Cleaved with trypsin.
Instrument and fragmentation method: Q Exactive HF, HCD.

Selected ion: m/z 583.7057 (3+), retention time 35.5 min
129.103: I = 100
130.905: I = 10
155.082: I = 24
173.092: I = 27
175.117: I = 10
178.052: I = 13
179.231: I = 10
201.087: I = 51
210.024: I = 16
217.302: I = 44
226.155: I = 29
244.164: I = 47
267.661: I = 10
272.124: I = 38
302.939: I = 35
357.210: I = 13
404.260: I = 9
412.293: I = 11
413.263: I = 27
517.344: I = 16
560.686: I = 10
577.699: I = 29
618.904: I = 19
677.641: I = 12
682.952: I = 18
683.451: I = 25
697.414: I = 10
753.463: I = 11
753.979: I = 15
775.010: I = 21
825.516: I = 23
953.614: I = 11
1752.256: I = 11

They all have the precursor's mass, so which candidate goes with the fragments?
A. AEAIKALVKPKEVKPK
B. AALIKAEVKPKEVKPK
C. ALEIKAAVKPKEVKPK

AEAIKALVKPKEVKPK, option A. Matched b and y ions: 11 for A, 6 for B and 6 for C.

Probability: 0.99
Marked peaks: 244.164: y2 | 825.516: y7 | 413.263: y7^2+ | 953.614: y8 | 618.904: y11^2+ | 682.952: y12^2+ | 775.010: y14^2+ | 201.087: b2 | 272.124: b3 | 697.414: b7 | 753.463: b14^2+ | 129.103: y1-H2O | 226.155: y2-H2O | 404.260: y7-H2O^2+ | 173.092: a2 | 577.699: precursor-H2O^3+ | 357.210: int KEV | 412.293: int KALV | 683.451: y12^2+ M+1